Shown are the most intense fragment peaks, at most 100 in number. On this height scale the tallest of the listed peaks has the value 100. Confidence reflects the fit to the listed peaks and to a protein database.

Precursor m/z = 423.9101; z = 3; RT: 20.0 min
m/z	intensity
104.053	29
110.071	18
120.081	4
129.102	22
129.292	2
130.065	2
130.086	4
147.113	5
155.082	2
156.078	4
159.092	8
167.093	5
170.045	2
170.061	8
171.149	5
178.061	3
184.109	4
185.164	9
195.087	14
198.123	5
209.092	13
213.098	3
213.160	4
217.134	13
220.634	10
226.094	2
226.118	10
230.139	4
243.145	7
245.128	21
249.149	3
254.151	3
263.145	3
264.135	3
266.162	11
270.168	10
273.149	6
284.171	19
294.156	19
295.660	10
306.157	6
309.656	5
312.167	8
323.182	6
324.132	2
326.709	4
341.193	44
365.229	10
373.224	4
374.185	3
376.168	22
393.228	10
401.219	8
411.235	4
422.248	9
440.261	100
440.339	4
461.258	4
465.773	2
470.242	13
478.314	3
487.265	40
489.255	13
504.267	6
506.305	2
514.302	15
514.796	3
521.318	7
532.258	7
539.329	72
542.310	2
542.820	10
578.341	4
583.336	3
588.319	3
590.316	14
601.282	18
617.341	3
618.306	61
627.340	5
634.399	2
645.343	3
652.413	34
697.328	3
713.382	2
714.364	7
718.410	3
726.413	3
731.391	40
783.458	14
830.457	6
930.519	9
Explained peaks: y1 = 147.113; y2 = 284.171; y3 = 341.193; y4 = 440.261; y4²⁺ = 220.634; y5 = 539.329; y5²⁺ = 270.168; y6 = 652.413; y6²⁺ = 326.709; y7 = 783.458; y8 = 930.519; y10²⁺ = 578.341; b2 = 243.145; b4 = 487.265; b5 = 618.306; b5²⁺ = 309.656; b6 = 731.391; b7 = 830.457; y1-H2O = 129.102; y1-NH3 = 130.086; y2-H2O = 266.162; y3-H2O = 323.182; y4-H2O = 422.248; b2-NH3 = 226.118; b4-NH3 = 470.242; b5-NH3 = 601.282; b6-H2O = 713.382; b6-NH3 = 714.364; internal GH-CO = 167.093; internal LV-CO = 185.164; internal GH = 195.087; internal LV = 213.160; internal PF-CO = 217.134; internal PF = 245.128; internal VGH = 294.156; internal KPF = 373.224; internal PFM = 376.168; internal PFML = 489.255; internal PFMLV = 588.319; Imm-M = 104.053; Imm-H = 110.071; Imm-F = 120.081
Rank 1: NKPFMLVVGHK
Est. probability: 99%
Theoretical neutral mass: 1268.7063 Da | Bonds covered: 10 of 10 | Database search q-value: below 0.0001 | Organism: Akkermansia muciniphila | Observed mass: 1268.708 Da | Order not fixed by the main ion series: none

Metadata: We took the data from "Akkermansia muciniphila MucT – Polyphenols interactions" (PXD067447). The sample originates from Akkermansia muciniphila ATCC BAA-835. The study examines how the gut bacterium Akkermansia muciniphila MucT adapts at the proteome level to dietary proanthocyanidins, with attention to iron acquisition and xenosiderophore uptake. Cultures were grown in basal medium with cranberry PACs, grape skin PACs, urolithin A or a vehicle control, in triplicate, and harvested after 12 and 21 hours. The sample: strain: MucT (ATCC BAA-835); material: cells; medium: basal medium; treatment: vehicle control; time: 21 h. The protease used was trypsin. Instrument: Orbitrap Exploris 480, HCD.